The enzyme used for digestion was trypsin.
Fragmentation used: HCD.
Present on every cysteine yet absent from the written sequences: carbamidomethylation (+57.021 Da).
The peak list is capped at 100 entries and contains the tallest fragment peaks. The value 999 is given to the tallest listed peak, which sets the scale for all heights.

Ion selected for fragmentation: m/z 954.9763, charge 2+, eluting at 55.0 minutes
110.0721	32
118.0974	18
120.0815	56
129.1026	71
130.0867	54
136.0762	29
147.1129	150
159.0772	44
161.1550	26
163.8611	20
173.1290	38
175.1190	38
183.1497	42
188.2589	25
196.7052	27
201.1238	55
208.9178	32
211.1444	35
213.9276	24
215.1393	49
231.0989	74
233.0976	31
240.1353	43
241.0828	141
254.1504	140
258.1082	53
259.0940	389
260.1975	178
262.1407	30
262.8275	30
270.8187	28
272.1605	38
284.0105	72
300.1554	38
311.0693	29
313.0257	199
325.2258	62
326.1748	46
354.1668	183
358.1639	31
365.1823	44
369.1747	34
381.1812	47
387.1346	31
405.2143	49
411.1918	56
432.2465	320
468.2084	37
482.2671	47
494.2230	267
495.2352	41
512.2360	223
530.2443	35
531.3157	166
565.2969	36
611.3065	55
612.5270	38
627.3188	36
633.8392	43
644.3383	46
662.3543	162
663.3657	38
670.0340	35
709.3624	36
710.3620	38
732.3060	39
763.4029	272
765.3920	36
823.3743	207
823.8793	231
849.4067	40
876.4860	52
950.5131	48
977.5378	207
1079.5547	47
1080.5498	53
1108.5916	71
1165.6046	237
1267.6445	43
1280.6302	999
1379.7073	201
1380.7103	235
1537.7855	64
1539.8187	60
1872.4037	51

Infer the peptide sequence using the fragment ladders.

Converting the precursor at m/z 954.9763 (2+) to neutral mass gives 1907.938 Da.

With water plus a proton (19.018) as the starting point, the y ladder from the C-terminus reads:
y1 147.1129: +128.0951 = K
y2 260.1975: +113.0846 = L/I
y4 432.2465: +172.0490 = a mass that would fit D + G
y5 531.3157: +99.0692 = V
y6 662.3543: +131.0386 = M
y7 763.4029: +101.0486 = T
y8 876.4860: +113.0831 = L/I
y9 977.5378: +101.0518 = T
y10 1108.5916: +131.0538 = M
y11 1165.6046: +57.0130 = G
y12 1280.6302: +115.0256 = possibly D
y13 1379.7073: +99.0771 = V
y15 1537.7855: +158.0782 = a mass that would fit A + S, or G + T
Last y ion to whole peptide (MH+): 371.16 = residues left unassigned

In the b series, reading runs from the N-terminus and begins at a proton (1.007):
b2 259.0940: +258.0867 = possibly E + E
b ion 530.2443: +271.1503 = residues left unassigned

Given the precursor mass, the b ion at 259.0940 and the y ion at 1537.7855 break bonds that are 113.07 apart: L/I

That gives (258.0867 Da)L(158.0782 Da)V(115.0256 Da)GMTLTMV(172.0490 Da)LK; these steps do not settle the rest. I and L are not distinguished.

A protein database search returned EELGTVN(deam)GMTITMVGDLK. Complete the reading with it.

258.0867: EE, 258.085 by calculation
158.0782: GT, 158.069 by calculation
115.0256: N(deam), 115.027 by calculation
172.0490: GD, 172.048 by calculation
The peptide's calculated mass is 1907.922 Da.

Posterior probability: 0.99
Peaks accounted for: 1280.6302 y12, 259.0940 b2, 432.2465 y4, 763.4029 y7, 1165.6046 y11, 1380.7103 y13 M+1, 512.2360 b5-H2O, 977.5378 y9, 1379.7073 y13, 354.1668 b3-H2O, 260.1975 y2, 531.3157 y5, 662.3543 y6, 147.1129 y1, 241.0828 b2-H2O, 254.1504 internal-LGT-H2O, 231.0989 a2, 1108.5916 y10, 129.1026 y1-H2O, 1537.7855 y15, 411.1918 b4-H2O, 611.3065 b6-H2O, 201.1238 internal-TV, 130.0867 y1-NH3, 876.4860 y8, 215.1393 internal-TI, 644.3383 y6-H2O, 159.0772 internal-GT, 300.1554 internal-ELG, 173.1290 internal-TV-CO, 272.1605 internal-LGT, 530.2443 b5, 233.0976 internal-MT